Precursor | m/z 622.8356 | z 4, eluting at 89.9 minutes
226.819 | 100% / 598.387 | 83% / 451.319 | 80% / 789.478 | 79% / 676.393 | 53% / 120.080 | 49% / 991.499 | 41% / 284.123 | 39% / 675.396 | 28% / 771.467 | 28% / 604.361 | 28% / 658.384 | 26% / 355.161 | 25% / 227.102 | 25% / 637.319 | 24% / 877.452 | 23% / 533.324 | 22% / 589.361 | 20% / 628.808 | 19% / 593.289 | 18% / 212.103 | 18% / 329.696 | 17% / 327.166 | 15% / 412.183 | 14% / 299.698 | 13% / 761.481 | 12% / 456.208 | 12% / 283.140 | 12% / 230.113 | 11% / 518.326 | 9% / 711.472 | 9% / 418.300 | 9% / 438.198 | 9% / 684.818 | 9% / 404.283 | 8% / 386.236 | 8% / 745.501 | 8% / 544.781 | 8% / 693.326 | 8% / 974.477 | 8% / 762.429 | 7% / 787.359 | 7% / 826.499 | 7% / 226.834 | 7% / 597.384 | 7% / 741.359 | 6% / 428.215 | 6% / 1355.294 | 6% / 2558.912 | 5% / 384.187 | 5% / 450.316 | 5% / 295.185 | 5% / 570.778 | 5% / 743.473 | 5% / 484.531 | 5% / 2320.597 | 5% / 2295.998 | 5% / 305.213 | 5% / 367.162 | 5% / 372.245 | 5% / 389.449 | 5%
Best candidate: (tmtpro)-LDAASDNPNAELFDIFK(tmtpro) (very high, 99%)
Explained intensity: 41%
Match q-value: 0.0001
Neutral mass: 2487.313 Da
Order taken from the database: P8-F13
Peak identities:
- 120.080: F immonium
- 212.103: internal AAS-H2O
- 230.113: internal AAS
- 283.140: internal PNA
- 299.698: y2++
- 305.213: tag ion
- 412.183: internal PNAE
- 418.300: b1
- 428.215: internal NAEL
- 451.319: y1
- 533.324: b2
- 598.387: y2
- 604.361: b3
- 675.396: b4
- 711.472: y3
- 762.429: b5
- 826.499: y4
- 877.452: b6
- 974.477: b7-NH3
- 991.499: b7

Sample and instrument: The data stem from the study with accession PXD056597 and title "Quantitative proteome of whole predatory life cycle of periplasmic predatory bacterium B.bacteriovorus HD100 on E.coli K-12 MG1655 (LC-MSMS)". The sample is from Bdellovibrio bacteriovorus HD100. Sample conditions: strain: HD100 and K-12 MG1655; material: cell pellet; genotype: wild type; medium: Ca/HEPES buffer. The protein sample was treated with trypsin for digestion. Analysis was carried out on Orbitrap Fusion Lumos.